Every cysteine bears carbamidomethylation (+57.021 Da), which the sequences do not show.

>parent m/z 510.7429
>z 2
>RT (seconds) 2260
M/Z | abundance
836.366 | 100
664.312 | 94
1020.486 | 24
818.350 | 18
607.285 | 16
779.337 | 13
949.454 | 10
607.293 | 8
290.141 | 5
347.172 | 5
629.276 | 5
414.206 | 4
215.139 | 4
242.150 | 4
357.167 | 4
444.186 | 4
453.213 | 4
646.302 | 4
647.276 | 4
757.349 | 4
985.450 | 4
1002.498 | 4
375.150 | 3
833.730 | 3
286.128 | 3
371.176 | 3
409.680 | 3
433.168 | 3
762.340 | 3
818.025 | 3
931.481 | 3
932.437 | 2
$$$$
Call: ALGDGPGYDR
Confidence: near certain, 99%
Runners-up: none in contention
Modifications: none
Elemental formula: C43H65N13O16
Calculated monoisotopic mass: 1019.4672 Da
Error: +3.9 ppm
Source protein: Acyl-coenzyme A thioesterase 13 (acot13.S, A9ULW5)
Measured neutral mass: 1019.471 Da
Fragment matches: 290.141 y2; 453.213 y3; 607.285 y5; 664.312 y6; 779.337 y7; 836.366 y8; 949.454 y9; 242.150 b3; 414.206 b5; 646.302 y6-H2O; 647.276 y6-NH3; 818.350 y8-H2O; 409.680 y8-H2O^2; 1020.486 parent

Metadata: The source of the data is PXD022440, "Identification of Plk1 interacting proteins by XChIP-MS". Origin (species): Xenopus laevis. Recorded for this sample: material: chromatin immunoprecipitate from sperm nuclei replicated in egg extract; extract: formaldehyde cross-linked chromatin immunoprecipitation, in-gel tryptic digest. The enzyme used for digestion was trypsin. Tandem mass spectra were obtained on TripleTOF 4600.